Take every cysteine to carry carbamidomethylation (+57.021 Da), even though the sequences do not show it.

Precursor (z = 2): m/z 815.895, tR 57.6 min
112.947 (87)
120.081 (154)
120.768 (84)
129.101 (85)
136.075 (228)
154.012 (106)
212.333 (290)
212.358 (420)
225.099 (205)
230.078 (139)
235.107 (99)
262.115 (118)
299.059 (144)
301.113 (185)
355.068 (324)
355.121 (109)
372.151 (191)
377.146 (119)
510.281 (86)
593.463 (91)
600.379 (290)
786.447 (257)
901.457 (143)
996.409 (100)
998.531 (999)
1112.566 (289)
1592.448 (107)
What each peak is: F immonium at 120.081; int ND at 230.078; int AND at 301.113; b4-NH3 at 355.121; b4 at 372.151; int NDF at 377.146; y5 at 600.379; y7 at 786.447; y8 at 901.457; y9 at 998.531; y10 at 1112.566
Best hit: AANDFNPDADAK(+42.01)ALR
P(correct): 0.90
PTMs: acetylation on K12
Chemical formula: C69H107N21O25
Matched intensity: 53%
Bond coverage: 6 of 14
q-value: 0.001
Precursor neutral mass: 1629.775 Da
Specificity: one end was not made by the enzyme

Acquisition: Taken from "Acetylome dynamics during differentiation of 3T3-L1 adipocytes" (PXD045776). The sample material stems from Mus musculus. Sample conditions: strain: 3T3-L1; material: differentiating adipocyte cells; extract: acetyl-lysine peptide immunoaffinity enrichment. For digestion, trypsin was used. The instrument used was Q Exactive HF.